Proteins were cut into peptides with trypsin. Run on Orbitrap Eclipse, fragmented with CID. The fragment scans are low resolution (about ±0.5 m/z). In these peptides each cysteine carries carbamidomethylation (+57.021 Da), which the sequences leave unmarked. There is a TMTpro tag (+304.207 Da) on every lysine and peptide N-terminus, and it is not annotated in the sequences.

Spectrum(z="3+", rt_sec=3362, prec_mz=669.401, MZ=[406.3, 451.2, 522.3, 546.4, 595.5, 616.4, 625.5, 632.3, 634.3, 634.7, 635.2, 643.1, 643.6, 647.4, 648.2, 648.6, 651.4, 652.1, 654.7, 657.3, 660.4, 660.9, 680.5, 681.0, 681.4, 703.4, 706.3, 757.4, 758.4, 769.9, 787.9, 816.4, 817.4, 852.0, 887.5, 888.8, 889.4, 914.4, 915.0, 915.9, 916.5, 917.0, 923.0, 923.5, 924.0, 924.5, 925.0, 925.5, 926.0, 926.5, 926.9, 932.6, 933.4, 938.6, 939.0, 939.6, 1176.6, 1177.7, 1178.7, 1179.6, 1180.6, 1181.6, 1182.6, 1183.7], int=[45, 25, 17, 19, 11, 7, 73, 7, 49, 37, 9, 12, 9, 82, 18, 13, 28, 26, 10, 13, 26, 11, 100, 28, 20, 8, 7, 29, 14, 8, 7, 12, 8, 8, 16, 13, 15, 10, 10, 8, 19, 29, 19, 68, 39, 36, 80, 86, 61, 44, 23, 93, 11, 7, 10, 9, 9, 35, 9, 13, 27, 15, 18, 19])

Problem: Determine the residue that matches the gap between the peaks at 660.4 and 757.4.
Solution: Delta = 97.0; match: proline (P) (residue mass 97.1).

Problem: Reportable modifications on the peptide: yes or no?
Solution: No, none to report.

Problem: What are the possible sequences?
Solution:
- QVDGIKPGTVVER | high, 99%

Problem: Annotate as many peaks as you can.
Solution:
- 595.5: y8^2
- 616.4: b6-H2O^2
- 625.5: b6^2
- 647.4: b3
- 648.2: b3 13C
- 652.1: y9^2
- 660.4: y6
- 680.5: y10^2
- 757.4: y7
- 758.4: y7 13C
- 787.9: y12^2
- 852.0: b11^2
- 917.0: b12^2

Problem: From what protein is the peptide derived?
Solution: CU044_5270 family protein (KY5_3822, A0A291QAL4), residues 332 to 344.

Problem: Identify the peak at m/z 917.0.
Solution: m/z 917.0 represents b12^2, namely the first 12 residues (QVDGIKPGTVVE), charge 2+.

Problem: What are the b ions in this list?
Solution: b3, b6, b11 and b12.

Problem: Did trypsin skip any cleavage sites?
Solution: There are none.